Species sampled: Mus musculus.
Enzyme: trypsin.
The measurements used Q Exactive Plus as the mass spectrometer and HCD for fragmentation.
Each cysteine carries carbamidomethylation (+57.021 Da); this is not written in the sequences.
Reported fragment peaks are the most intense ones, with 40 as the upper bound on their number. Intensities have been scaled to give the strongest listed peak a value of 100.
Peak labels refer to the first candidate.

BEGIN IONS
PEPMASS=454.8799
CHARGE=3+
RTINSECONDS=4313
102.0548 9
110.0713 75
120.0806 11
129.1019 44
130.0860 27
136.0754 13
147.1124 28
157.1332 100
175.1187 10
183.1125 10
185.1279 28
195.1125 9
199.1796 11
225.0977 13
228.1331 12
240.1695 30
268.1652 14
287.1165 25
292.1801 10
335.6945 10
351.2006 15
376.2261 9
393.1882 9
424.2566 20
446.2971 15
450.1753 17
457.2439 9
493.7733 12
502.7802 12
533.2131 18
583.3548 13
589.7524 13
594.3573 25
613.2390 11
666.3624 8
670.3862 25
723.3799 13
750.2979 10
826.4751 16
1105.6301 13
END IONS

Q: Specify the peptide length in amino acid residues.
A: Its length is 11 residues.

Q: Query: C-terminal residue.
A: Methionine, symbol M.

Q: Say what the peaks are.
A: 287.1165 [y2 +HM]; 450.1753 [y3 +Y]; 613.2390 [y4 +Y]; 750.2979 [y5 +H]; 533.2131 [y8 2+ +NNS]; 589.7524 [y9 2+ +L]; 185.1279 [b2 +AL]; 157.1332 [a2]; 225.0977 [internal SH]; 228.1331 [internal LN]; 110.0713 [imm. H]; 136.0754 [imm. Y]

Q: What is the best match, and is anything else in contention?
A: ALLNNSHYYHM - near certain

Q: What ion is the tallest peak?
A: The peak at m/z 157.1332 is the ion a2, which here means the first 2 residues (AL), charge 1+, minus CO.

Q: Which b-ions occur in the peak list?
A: b2.

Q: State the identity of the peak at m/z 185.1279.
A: The ion observed at m/z 185.1279 is b2. It represents the first 2 residues (AL), charge 1+.

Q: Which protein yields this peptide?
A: Dihydrolipoyl dehydrogenase, mitochondrial (Dld, O08749), residues 90 to 100.